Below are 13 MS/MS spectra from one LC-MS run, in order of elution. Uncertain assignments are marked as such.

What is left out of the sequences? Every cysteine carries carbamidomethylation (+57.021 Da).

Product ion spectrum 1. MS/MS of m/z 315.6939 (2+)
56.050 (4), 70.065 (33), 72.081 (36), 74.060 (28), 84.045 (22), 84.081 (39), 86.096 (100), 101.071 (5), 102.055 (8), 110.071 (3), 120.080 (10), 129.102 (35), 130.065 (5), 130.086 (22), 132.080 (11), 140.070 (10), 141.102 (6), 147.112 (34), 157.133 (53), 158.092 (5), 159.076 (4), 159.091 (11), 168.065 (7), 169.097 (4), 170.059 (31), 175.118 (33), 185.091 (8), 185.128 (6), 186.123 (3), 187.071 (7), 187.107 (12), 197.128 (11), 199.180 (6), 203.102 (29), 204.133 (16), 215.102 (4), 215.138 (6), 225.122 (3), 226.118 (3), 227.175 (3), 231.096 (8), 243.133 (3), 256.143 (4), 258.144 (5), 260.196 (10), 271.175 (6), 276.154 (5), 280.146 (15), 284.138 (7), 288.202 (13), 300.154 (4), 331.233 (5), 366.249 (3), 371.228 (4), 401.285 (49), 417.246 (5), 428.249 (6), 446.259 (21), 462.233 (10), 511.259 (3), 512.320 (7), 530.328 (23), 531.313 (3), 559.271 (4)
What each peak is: none made
Proposed sequence: no reliable match

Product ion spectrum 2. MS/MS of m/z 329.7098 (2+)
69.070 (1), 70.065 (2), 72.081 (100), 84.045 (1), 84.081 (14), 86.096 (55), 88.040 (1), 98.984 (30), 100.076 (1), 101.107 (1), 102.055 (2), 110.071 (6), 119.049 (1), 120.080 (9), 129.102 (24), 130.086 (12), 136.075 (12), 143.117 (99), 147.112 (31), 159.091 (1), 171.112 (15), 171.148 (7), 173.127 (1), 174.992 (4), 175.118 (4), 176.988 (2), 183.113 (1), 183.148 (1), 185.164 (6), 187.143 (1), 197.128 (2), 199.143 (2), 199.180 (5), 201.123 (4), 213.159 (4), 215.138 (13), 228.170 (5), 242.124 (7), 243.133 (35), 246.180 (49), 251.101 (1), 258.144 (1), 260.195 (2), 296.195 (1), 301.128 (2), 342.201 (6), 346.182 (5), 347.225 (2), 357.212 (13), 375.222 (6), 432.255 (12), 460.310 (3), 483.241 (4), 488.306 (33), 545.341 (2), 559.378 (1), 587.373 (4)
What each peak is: none made
Proposed sequence: no confident match

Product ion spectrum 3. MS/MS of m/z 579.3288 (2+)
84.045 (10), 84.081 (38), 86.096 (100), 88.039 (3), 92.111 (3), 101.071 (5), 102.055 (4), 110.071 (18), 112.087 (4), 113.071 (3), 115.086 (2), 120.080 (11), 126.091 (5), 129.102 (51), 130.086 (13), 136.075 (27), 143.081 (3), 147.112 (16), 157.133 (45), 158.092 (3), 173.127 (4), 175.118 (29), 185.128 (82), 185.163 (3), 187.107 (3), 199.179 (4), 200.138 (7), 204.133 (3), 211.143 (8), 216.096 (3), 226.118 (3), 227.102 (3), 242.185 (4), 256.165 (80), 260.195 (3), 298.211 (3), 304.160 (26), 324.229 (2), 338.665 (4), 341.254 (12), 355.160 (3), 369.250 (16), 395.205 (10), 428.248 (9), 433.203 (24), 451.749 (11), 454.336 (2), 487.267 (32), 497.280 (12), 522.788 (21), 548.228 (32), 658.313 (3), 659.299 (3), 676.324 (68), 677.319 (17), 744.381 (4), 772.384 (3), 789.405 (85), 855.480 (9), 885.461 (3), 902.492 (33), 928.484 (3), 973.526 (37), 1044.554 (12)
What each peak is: none made
Proposed sequence: no reliable match

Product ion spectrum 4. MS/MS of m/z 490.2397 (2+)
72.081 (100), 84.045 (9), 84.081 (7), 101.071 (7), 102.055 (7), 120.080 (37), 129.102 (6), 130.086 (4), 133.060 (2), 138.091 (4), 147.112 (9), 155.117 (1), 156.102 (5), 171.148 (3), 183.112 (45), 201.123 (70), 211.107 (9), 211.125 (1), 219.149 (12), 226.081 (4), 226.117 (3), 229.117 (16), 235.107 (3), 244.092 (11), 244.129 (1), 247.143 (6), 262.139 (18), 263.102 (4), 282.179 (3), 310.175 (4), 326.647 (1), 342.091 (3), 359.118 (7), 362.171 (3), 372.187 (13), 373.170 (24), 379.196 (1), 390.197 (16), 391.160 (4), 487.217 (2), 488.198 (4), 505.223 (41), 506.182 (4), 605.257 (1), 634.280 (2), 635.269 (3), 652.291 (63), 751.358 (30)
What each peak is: 72.081 [imm V], 84.045 [imm E-H2O], 84.081 [imm K-NH3], 102.055 [imm E], 120.080 [imm F], 129.102 [y1-H2O], 130.086 [y1-NH3], 147.112 [y1], 201.123 [a2], 211.107 [b2-H2O], 219.149 [internal-FV-CO], 229.117 [b2], 244.129 [y2-H2O], 247.143 [internal-FV], 262.139 [y2], 487.217 [b4-H2O], 505.223 [b4], 751.358 [y6]
Proposed sequence: LDEFVNDK (prob. 0.40); alternatively anything else (prob. 0.60)

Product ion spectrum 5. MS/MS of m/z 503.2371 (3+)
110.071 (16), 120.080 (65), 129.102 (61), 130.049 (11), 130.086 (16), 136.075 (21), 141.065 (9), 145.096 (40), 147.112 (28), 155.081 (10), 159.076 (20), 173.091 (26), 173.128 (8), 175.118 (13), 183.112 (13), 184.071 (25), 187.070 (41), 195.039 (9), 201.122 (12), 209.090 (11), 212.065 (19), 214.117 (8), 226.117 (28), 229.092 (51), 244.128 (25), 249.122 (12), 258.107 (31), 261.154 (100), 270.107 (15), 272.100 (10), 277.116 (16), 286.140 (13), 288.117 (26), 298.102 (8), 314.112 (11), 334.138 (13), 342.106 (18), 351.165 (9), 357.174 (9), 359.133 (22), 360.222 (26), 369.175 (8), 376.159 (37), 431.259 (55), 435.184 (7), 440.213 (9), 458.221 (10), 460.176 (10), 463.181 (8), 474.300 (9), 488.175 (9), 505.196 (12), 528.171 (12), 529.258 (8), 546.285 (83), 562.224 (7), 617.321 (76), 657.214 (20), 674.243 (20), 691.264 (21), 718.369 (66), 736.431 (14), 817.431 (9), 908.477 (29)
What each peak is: none made
Proposed sequence: unidentified

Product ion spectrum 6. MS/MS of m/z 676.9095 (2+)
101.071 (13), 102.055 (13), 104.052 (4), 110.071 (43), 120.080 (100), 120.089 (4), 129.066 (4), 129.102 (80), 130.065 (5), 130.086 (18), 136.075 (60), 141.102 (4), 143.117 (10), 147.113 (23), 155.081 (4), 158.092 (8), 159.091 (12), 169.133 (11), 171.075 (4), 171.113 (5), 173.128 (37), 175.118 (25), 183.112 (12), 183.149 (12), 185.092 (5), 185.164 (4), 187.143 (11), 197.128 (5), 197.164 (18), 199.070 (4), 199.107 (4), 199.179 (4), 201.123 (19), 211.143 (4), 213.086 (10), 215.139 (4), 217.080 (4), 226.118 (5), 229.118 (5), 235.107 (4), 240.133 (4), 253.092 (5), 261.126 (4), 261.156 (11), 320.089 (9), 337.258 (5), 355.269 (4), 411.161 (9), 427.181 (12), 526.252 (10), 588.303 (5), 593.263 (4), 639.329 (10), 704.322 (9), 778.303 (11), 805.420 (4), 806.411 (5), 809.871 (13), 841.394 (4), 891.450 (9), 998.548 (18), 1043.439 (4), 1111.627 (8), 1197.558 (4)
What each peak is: 129.102 [y1-H2O], 130.086 [y1-NH3], 147.113 [y1], 261.156 [y2], 337.258 [b3-H2O], 355.269 [b3], 998.548 [y9], 1111.627 [y10]
Proposed sequence: KILPDVDVLVNK (prob. 0.60); alternatively anything else (prob. 0.40)

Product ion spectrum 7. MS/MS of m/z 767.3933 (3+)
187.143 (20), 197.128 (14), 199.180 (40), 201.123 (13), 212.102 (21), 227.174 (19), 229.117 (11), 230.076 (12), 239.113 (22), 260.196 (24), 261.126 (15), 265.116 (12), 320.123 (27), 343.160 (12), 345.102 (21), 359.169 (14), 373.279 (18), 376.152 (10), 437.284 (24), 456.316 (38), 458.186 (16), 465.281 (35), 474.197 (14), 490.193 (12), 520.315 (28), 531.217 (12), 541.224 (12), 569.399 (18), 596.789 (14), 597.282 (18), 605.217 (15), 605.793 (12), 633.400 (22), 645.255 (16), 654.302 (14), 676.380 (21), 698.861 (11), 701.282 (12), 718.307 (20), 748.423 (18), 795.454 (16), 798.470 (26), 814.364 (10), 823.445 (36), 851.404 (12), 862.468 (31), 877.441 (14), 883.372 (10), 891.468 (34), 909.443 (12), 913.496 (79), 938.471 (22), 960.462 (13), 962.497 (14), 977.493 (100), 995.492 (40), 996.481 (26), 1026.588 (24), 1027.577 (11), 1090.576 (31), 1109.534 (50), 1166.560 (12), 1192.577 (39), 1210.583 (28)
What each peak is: none made
Proposed sequence: none found

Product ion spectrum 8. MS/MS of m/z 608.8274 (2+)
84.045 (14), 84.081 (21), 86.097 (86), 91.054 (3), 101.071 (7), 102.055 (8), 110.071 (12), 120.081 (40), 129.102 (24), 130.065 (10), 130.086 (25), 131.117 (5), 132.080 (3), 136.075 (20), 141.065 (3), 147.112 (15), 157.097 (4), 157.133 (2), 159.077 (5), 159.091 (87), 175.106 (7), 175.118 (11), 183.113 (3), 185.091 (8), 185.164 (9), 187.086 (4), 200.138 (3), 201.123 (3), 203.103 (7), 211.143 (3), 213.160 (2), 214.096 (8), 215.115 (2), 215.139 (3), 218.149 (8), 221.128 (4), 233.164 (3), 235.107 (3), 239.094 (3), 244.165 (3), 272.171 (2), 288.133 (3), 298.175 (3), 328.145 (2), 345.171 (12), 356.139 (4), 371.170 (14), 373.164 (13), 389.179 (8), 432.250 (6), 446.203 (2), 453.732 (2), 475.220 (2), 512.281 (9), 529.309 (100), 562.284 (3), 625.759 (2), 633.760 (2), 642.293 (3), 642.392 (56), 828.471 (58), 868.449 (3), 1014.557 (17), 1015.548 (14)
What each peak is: none made
Proposed sequence: none found

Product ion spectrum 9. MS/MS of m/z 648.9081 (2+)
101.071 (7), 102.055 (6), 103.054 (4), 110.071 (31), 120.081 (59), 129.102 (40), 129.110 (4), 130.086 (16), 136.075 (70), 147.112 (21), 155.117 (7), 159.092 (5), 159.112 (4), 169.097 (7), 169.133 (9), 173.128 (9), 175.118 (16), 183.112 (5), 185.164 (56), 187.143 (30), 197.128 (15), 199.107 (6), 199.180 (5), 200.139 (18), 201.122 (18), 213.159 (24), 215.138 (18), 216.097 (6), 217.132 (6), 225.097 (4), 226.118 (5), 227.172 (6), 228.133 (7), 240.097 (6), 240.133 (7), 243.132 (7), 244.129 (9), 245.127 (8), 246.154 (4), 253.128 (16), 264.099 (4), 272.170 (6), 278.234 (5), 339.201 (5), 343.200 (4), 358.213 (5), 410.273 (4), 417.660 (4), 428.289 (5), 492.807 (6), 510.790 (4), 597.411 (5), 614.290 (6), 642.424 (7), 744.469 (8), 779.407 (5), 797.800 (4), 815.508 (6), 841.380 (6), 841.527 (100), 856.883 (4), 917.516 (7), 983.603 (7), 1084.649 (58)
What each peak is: 120.081 [imm F], 175.118 [y1], 185.164 [a2], 213.159 [b2], 226.118 [internal-SGV-H2O], 244.129 [internal-SGV], 272.170 [y2], 339.201 [b4-H2O], 358.213 [internal-PFI], 597.411 [y5], 744.469 [y6], 841.527 [y7], 1084.649 [y10]
Proposed sequence: VLSGVPFIVLPR (prob. 0.80); alternatively anything else (prob. 0.20)

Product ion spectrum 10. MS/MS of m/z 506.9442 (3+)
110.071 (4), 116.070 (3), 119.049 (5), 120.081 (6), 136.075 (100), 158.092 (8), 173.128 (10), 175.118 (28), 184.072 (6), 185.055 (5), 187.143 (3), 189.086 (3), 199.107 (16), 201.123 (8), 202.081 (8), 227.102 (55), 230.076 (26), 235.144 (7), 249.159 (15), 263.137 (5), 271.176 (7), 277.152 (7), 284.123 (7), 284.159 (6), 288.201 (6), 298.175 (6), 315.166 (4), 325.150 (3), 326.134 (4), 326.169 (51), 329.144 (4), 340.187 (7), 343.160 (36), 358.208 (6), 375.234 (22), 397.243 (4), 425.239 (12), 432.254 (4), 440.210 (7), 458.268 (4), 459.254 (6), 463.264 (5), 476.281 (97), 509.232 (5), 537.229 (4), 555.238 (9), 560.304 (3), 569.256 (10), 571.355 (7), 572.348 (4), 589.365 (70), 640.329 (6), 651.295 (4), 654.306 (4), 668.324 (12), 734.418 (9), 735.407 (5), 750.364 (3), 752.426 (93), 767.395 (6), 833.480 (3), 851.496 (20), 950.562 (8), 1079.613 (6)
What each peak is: none made
Proposed sequence: no peptide assigned

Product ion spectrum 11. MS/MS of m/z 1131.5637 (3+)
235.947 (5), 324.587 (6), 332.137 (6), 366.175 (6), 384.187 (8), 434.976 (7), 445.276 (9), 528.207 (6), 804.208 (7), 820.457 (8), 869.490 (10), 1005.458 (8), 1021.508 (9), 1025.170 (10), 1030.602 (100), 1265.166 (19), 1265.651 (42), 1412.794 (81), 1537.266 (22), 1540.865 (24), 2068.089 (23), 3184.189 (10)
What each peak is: none made
Proposed sequence: no confident match

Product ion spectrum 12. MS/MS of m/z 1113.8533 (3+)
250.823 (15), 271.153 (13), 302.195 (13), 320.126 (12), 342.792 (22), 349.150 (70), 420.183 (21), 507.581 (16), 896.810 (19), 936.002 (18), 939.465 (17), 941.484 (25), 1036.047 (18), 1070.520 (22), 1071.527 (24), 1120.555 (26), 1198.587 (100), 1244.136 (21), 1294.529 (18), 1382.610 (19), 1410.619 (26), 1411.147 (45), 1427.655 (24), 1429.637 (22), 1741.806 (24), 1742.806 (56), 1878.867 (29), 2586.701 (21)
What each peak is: none made
Proposed sequence: none found
Several fragments fit a peptide of similar m/z: SNFAVGYSTGDFTLHTNVNDGAEFGASIYQR, 3+, precursor 1113.51. Ions: 349.150 [b3], 941.484 [y8], 1070.520 [y9], 1198.587 [y11], 1427.655 [y13], 1741.806 [y16], 1878.867 [y17]

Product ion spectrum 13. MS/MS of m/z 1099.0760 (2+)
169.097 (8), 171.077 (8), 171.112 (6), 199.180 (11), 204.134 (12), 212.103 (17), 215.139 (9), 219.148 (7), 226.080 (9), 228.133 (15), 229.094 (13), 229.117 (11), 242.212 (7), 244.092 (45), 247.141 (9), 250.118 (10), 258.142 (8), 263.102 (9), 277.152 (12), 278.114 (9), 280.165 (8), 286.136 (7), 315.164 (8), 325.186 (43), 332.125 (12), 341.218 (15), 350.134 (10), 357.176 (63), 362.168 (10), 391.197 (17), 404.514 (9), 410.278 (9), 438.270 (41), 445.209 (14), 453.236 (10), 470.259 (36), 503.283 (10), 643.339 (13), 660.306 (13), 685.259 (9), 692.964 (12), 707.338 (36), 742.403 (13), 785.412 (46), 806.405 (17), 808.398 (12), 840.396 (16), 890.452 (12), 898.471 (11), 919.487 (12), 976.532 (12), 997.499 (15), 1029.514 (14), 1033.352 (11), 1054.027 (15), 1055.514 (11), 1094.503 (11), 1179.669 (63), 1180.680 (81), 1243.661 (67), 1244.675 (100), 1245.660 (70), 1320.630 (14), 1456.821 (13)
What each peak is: none made
Proposed sequence: unassigned

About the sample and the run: The sample was sourced from Mytilus edulis. Experimental condition: material: digestive gland mitochondria; extract: phosphoprotein enrichment; treatment: normoxic control. The protease used was trypsin. Measurements were performed with Q Exactive as the instrument.